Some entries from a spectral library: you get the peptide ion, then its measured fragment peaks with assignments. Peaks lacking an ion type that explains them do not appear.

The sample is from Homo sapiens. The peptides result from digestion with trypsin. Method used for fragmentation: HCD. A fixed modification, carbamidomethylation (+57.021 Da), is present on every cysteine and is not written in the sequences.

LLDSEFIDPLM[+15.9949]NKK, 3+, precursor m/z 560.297
746.422/100.0 y6+
199.180/94.9 a2+
861.450/42.1 y7+
120.081/42.0 Imm-F
332.109/34.5 DSE internal
682.424/34.4 y6-CH4SO+
727.355/33.9 y12++ 13C
726.853/32.3 y12++
314.098/31.7 DSE-H2O internal
479.177/25.7 DSEF internal
373.715/25.6 y6++
974.536/22.1 y8+
227.175/20.6 b2+
783.399/15.5 y13++
797.451/15.4 y7-CH4SO+
129.102/12.1 y1-H2O+
376.185/12.1 FID internal
364.149/12.1 SEF internal
147.112/11.6 y1+
1121.597/10.9 y9+
694.857/10.8 y12-CH4SO++
536.286/10.2 y4+
342.203/9.9 b3+
649.370/7.8 y5+
389.248/7.2 y3+
130.086/6.9 y1-NH3+
600.314/6.8 PLM[+15.9949]NK internal
910.535/6.6 y8-CH4SO+
Probability: 0.99

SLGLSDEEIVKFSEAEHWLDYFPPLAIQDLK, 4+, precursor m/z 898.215
173.128/100.0 a2+
497.799/65.7 y9++
120.080/50.6 Imm-F
994.589/36.3 y9+
201.122/30.1 b2+
258.144/24.0 b3+
136.075/20.0 Imm-Y
260.196/19.2 y2+
687.401/9.2 y6+
129.102/8.9 y1-H2O+
1143.545/8.2 b20++
110.071/7.6 Imm-H
147.112/7.4 y1+
449.272/7.0 y8++
1225.077/6.4 b21++
343.232/5.9 a4+
616.364/5.3 y5+
503.280/4.9 y4+
800.485/4.5 y7+
143.117/4.4 LG-CO internal
1298.609/4.4 b22++
1130.566/4.2 y29+++
379.232/3.9 PPLA internal
183.148/3.9 PL-CO internal
159.091/3.8 Imm-W
308.195/3.4 PPL internal
213.159/3.4 IV internal
371.227/3.3 b4+
638.348/3.2 PLAIQD internal
130.086/3.2 y1-NH3+
211.143/3.0 PL internal
461.150/2.9 SDEE internal
375.222/2.9 y3+
492.317/2.7 PPLAI internal
1141.657/2.7 y10+
171.112/2.4 LG internal
185.164/2.3 IV-CO internal
282.180/2.2 PLA internal
831.370/2.0 b8+
1419.746/1.9 y12+
Probability: 0.99

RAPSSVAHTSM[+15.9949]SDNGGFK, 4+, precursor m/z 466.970
129.102/100.0 y1-H2O+
147.113/77.8 y1+
110.072/70.9 Imm-H
228.145/65.2 b2+
499.262/62.4 b5+
488.751/61.5 b10-H2O++
522.267/52.7 y5+
408.224/50.8 y4+
120.081/49.6 Imm-F
130.086/43.6 y1-NH3+
481.251/38.5 b5-H2O+
669.367/36.4 b7+
209.103/34.2 AH internal
394.220/30.8 b4-H2O+
412.230/26.4 b4+
454.240/25.7 b9++
497.757/24.5 b10++
403.717/23.9 b8++
598.330/23.7 b6+
505.241/22.7 y5-NH3+
294.181/21.0 y2+
637.294/19.4 y6+
724.325/18.1 y7+
471.268/17.1 a5+
562.268/16.9 b11-H2O++
229.093/15.9 NGG internal
200.150/15.7 a2+
351.202/13.8 y3+
571.274/13.6 b11++
806.427/12.9 b8+
Probability: 0.99

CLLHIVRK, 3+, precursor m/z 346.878
515.365/100.0 y4+
326.715/99.3 y5++
110.071/84.3 Imm-H
383.257/58.7 y6++
246.126/55.7 a2+
402.281/47.9 y3+
251.149/46.9 LH internal
341.205/28.6 precursor-NH3+++
223.155/24.6 LH-CO internal
133.043/24.6 a1+
652.424/24.6 y5+
439.797/19.3 y7++
129.102/15.9 y1-H2O+
340.876/14.9 precursor-H2O+++
274.120/12.0 b2+
364.235/10.6 LLH internal
303.212/9.1 y2+
258.185/8.4 y4++
385.251/6.8 y3-NH3+
498.337/6.7 y4-NH3+
318.203/3.6 y5-NH3++
524.257/3.5 b4+
496.269/3.5 a4+
147.112/3.5 y1+
Probability: 0.99